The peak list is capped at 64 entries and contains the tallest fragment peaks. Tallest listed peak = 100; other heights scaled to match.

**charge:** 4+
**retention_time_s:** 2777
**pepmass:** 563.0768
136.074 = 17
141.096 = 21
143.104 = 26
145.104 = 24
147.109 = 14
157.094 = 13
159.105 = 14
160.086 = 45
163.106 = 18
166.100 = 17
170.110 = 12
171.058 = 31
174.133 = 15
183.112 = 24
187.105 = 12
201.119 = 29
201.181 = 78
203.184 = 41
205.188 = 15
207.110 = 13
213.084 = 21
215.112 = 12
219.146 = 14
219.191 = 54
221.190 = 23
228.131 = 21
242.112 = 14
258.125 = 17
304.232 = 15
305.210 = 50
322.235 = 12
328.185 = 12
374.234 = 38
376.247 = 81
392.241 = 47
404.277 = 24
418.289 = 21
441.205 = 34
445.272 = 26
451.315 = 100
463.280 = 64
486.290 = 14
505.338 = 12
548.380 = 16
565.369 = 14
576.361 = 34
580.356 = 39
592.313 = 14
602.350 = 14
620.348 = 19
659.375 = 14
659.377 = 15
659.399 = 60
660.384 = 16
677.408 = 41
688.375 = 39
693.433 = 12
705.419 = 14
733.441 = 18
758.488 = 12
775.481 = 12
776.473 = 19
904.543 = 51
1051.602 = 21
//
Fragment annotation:
ion	m/z
y1 +K[iTRAQ8plex]	451.315
y2 +E	580.356
y3 +I	693.433
b1 +[iTRAQ8plex]-S	392.241
b2 +A	463.280
b3 +L	576.361
b4 +T	677.408
b5 +V	776.473
b6 +Q	904.543
b7 +F	1051.602
b2-H2O	445.272
b4-H2O	659.399
intact tag	305.210
Top hit: [iTRAQ8plex]-SALTVQFVTGTFIEK[iTRAQ8plex]
Probability correct: 99%
Other contenders: none found
Modifications: an iTRAQ 8-plex tag on the N-terminus and an iTRAQ 8-plex tag on K15
Precursor mass error: -6.5 ppm
Share of listed intensity explained: 33%
Bond coverage: 10 of 14
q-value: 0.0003
Residues whose order the peaks leave open: V8-F12

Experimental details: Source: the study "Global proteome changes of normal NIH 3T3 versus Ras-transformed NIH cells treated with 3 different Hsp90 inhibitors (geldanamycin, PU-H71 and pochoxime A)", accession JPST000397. Material from Mus musculus was analysed. The sample: material: cultured fibroblast cells; time: 24 h treatment; medium: DMEM with 10% fetal bovine serum; mixed in run: normal NIH-3T3 and Ras-transformed NIH-3T3 cells treated with vehicle (DMSO), geldanamycin, PU-H71 or pochoxime A. Proteins were digested with trypsin. Mass spectrometer: TripleTOF 5600.